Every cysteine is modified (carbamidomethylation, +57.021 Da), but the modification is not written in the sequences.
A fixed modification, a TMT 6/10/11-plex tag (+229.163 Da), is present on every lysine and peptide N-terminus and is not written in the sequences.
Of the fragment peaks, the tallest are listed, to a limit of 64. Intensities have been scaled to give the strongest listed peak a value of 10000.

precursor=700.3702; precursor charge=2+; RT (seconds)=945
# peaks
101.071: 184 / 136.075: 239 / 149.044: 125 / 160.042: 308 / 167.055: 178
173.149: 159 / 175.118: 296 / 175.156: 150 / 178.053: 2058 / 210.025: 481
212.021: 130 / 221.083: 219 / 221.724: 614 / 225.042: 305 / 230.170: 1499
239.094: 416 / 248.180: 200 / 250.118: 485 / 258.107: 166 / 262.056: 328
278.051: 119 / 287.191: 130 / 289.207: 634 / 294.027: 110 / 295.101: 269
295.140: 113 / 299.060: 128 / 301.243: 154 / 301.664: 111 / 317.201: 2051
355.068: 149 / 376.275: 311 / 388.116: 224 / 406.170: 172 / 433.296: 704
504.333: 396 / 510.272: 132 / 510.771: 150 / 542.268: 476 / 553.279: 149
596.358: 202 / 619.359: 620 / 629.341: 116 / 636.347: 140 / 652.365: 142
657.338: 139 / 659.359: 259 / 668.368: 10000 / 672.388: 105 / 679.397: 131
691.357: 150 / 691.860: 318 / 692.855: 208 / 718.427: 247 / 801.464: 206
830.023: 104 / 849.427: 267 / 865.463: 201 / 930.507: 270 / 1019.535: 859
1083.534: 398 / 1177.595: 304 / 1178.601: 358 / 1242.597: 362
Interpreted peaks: 136.08 Y immonium; 230.17 whole tag; 289.21 a1; 317.20 b1; 376.28 y1; 433.30 y2; 510.27 y8-CH4SO^2; 510.77 y8-CH4SO^2 isotope; 542.27 y8^2; 596.36 y3; 629.34 a5; 657.34 b5; 668.37 p-CH4SO^2; 679.40 y4-CH4SO; 691.36 p-H2O^2; 865.46 y6-CH4SO; 1019.54 y8-CH4SO; 1083.53 y8
Top hit: SPGGEM[Oxidation]YGK
ID confidence: confident, 99%
Modifications: oxidation on M6
Molecular formula: C55[13C]8H100N12[15N]2O19S
Precursor error: +2.8 ppm
Intensity explained: 59%
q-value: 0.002
Order not shown by the fragments: P2-E5

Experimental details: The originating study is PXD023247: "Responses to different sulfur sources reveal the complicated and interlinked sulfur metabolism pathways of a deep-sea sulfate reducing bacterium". The sample was obtained from Oceanidesulfovibrio marinus. The enzyme used for digestion was trypsin. Fragment spectra were generated by HCD and measured on Q Exactive Plus.